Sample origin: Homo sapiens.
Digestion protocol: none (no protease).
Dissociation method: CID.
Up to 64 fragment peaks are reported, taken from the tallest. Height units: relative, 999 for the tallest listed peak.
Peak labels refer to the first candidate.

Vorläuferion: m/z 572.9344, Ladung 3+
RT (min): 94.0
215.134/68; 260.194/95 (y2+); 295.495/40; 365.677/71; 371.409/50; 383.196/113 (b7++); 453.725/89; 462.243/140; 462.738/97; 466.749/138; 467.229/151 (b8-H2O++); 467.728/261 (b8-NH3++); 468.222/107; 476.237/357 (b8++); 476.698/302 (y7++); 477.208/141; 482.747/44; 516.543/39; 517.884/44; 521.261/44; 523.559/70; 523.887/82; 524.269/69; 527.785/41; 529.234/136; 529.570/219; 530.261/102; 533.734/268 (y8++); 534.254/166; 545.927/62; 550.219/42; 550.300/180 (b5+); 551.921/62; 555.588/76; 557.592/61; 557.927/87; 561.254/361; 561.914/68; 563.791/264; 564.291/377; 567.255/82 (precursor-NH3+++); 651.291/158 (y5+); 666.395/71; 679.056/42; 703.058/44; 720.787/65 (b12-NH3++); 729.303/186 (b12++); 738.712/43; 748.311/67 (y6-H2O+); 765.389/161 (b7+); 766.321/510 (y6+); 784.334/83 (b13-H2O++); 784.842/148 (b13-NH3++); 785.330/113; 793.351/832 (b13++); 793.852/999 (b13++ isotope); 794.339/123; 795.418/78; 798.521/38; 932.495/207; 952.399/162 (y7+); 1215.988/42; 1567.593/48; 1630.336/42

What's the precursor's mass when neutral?
Applying (m/z − 1.00728) × 3 yields 1715.781 Da.

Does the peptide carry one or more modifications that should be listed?
Yes (oxidation on M11).

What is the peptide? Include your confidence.
1. EHGIITNWDDM[+15.9949]EKI [99%]

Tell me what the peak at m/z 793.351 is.
Ion b13++ is the peak at m/z 793.351: the first 13 residues (EHGIITNWDDMEK), charge 2+.